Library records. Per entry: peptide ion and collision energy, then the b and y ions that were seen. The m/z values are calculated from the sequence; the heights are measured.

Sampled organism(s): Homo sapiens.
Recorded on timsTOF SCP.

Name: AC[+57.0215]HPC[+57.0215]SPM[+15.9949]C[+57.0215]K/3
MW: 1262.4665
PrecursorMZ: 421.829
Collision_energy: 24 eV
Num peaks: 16
232.075 17 b2
276.119 27 y4++
307.143 87 y2
369.134 41 b3
405.655 8 b7++
448.177 25 y7++
454.179 49 y3
466.187 20 b4
516.707 27 y8++
551.232 95 y4
596.722 100 y9++
626.217 25 b5
638.264 22 y5
713.249 13 b6
798.294 43 y6
895.347 21 y7

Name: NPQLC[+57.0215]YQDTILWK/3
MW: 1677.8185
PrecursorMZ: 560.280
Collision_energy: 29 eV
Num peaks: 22
212.103 9 b2
333.192 29 y2
340.162 38 b3
388.221 8 y6++
446.276 68 y3
452.250 6 y7++
453.246 44 b4
533.782 10 y8++
559.360 42 y4
613.276 100 b5
613.797 7 y9++
660.408 45 y5
734.369 4 y11++
775.435 100 y6
776.340 30 b6
782.895 7 y12++
903.493 18 y7
904.398 6 b7
1019.425 5 b8
1066.557 3 y8
1120.473 2 b9
1233.557 6 b10

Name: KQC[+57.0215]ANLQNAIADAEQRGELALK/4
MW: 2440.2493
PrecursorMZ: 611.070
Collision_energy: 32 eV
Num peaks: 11
358.181 100 b6++
488.229 24 b4
602.271 40 b5
650.846 48 y12++
707.388 69 y13++
715.356 10 b6
742.907 63 y14++
799.928 33 y15++
843.414 44 b7
914.542 89 y8
1300.686 29 y12

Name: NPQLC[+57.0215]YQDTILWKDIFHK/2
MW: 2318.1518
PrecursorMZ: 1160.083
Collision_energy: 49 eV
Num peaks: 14
340.162 38 b3
431.240 100 y3
453.246 50 b4
544.324 60 y4
613.276 45 b5
659.351 35 y5
776.340 88 b6
787.446 70 y6
904.398 36 b7
973.525 40 y7
1019.425 30 b8
1086.609 43 y8
1120.473 41 b9
1199.693 38 y9

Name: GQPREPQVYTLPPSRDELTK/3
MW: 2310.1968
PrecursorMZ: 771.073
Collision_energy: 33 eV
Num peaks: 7
397.201 93 b7++
521.780 97 y9++
578.791 100 b10++
793.395 61 b7
892.464 68 b8
945.500 71 y8
1042.553 43 y9